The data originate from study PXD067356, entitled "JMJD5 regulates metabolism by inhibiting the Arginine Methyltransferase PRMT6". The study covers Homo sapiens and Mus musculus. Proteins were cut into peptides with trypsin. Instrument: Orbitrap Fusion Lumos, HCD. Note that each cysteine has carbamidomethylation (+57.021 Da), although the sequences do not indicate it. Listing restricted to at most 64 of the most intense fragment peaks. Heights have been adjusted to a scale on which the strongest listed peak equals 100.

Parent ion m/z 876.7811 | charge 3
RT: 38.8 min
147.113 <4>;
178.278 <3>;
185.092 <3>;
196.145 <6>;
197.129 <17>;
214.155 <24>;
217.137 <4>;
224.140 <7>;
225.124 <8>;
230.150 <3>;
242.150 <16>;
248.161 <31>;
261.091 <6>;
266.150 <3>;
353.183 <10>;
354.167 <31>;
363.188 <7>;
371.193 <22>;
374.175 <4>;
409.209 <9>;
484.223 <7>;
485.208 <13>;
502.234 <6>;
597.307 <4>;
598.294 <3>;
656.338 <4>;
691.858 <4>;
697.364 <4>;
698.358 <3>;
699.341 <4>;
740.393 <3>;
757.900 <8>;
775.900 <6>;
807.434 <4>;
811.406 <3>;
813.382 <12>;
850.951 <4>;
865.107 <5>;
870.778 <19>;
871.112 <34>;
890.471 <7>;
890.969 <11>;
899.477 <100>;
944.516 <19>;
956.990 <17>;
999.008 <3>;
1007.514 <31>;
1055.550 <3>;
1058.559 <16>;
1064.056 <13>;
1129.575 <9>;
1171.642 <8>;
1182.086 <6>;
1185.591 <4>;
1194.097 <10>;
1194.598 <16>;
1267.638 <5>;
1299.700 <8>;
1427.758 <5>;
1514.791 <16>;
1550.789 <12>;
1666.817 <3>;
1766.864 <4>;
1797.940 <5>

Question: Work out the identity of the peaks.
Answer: y1 at 147.113 | y2 at 248.161 | y3 at 363.188 | y8 at 944.516 | y9 at 1058.559 | y10 at 1171.642 | y11 at 1299.700 | y12 at 1427.758 | y13 at 1514.791 | y13++ at 757.900 | y14++ at 807.434 | y15++ at 850.951 | y16 at 1797.940 | y16++ at 899.477 | y17++ at 956.990 | y18++ at 1007.514 | y19++ at 1064.056 | y20++ at 1129.575 | y21++ at 1194.097 | b2 at 242.150 | b3 at 371.193 | b4 at 502.234 | y2-H2O at 230.150 | y16-H2O++ at 890.471 | y16-NH3++ at 890.969 | y18-NH3++ at 999.008 | y19-NH3++ at 1055.550 | y21-NH3++ at 1185.591 | b2-H2O at 224.140 | b2-NH3 at 225.124 | b3-H2O at 353.183 | b3-NH3 at 354.167 | b4-H2O at 484.223 | b4-NH3 at 485.208 | b5-H2O at 597.307 | b5-NH3 at 598.294 | b6-H2O at 698.358 | b6-NH3 at 699.341 | b7-H2O at 813.382 | b15-H2O at 1666.817 | b21-H2O++ at 1182.086 | a2 at 214.155 | precursor-H2O+++ at 870.778 | precursor-NH3+++ at 871.112 | int. PS at 185.092 | int. EM at 261.091 | int. LEM at 374.175 | int. PRNTID at 697.364 | y21++ iso1 at 1194.598

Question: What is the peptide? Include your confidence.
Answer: QLEMLTDPSVSQQINPRNTIDTK [99%]

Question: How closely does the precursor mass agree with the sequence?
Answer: With a calculated m/z of 876.7814, the error comes to -0.4 ppm.

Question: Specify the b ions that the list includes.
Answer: b2, b3 and b4.